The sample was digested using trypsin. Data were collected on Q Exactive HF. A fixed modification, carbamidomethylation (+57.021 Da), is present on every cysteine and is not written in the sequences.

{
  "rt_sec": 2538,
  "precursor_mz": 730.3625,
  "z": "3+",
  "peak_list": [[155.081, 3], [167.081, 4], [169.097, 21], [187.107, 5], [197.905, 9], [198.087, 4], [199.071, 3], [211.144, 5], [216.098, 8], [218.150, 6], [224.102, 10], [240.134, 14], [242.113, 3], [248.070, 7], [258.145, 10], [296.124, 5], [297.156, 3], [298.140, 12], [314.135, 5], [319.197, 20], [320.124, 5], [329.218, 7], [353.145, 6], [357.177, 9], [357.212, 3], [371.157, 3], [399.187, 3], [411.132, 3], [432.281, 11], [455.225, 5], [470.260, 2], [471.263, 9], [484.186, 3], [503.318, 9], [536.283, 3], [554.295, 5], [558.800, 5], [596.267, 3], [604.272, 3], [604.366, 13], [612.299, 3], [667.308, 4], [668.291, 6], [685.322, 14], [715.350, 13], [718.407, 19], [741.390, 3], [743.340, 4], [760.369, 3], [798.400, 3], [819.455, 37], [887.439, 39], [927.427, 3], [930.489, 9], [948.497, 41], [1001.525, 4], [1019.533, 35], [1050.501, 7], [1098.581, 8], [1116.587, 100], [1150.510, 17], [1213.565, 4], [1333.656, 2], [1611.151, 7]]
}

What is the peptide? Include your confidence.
{"VSAVNTMGPSEPAETNTAITAK": 0.99}

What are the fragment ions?
1116.587	y11
948.497	y9
819.455	y8
1019.533	y10
169.097	b2-H2O
319.197	y3
718.407	y7
240.134	b3-H2O
604.366	y6
298.140	int. EPA
432.281	y4
224.102	int. GPS-H2O
258.145	b3
503.318	y5
930.489	y9-H2O
1098.581	y11-H2O
216.098	int. NT
329.218	a4
218.150	y2
314.135	int. PSE
187.107	b2
558.800	y11++
296.124	int. PSE-H2O
554.295	b6-H2O
743.340	b8-NH3
1001.525	y10-H2O
198.087	int. NT-H2O
760.369	b8
399.187	int. PAET
357.212	b4
242.113	int. GPS
927.427	b10-NH3
155.081	int. GP
371.157	int. GPSE
Likely also present: SCYYPGECVVAR/2 at m/z 730.82, with b2 248.070, b3 411.132, y8 887.439, y9 1050.501, y10 1213.565